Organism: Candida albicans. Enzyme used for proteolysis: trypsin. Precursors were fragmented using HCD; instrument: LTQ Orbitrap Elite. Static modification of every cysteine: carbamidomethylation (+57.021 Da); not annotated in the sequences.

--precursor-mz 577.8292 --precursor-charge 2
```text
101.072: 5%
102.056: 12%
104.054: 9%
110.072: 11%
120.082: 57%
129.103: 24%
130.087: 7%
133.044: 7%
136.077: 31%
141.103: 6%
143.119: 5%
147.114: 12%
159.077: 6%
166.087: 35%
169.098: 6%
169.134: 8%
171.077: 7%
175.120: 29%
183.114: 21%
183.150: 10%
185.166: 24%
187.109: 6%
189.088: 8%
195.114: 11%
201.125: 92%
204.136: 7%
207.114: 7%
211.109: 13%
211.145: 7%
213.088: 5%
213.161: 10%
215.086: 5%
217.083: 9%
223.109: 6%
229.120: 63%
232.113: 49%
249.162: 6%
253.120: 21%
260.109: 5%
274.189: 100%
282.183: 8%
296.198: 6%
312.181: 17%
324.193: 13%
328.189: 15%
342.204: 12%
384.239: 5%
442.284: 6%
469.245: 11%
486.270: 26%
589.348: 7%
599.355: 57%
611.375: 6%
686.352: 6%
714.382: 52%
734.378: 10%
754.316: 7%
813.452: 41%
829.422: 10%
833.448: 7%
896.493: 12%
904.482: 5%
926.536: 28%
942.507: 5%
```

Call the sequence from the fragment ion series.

Converting the precursor at m/z 577.8292 (2+) to neutral mass gives 1153.644 Da.

y ions, from the C-terminus, starting at water plus a proton (19.018):
y1 175.120: +156.102 = R
y2 274.189: +99.069 = V
y4 486.270: +212.081 = a gap, perhaps D + P
y5 599.355: +113.085 = L/I
y6 714.382: +115.027 = D
y7 813.452: +99.070 = V
y8 926.536: +113.084 = L/I
Subtracting the last y ion from MH+: 228.12 = a gap, perhaps D + L/I, or E + V

b series, N-terminal residue first, counted from a proton (1.007):
b2 229.120: +228.113 = a gap, perhaps D + L/I, or E + V, or M + P
b3 342.204: +113.084 = L/I

Putting the steps together: [gap 228.113]LVDL[gap 212.081]VR. This is not a full sequence. L stands for leucine or isoleucine, which have the same mass.

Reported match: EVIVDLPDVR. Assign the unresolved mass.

228.113: EV, 228.111 by calculation
212.081: PD, 212.080 by calculation
Whole peptide: calculated 1153.634 Da, measured 1153.644.

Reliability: confident
Labelled peaks: 102.06 a1 | 175.12 y1 | 183.15 int(LP-CO) | 185.17 int(VI-CO) | 201.13 a2 | 211.11 b2-H2O | 211.15 int(LP) | 213.09 int(PD) | 213.16 int(VI) | 229.12 b2 | 274.19 y2 | 324.19 b3-H2O | 328.19 int(IVD) | 342.20 b3 | 469.25 y4-NH3 | 486.27 y4 | 599.36 y5 | 714.38 y6 | 813.45 y7 | 926.54 y8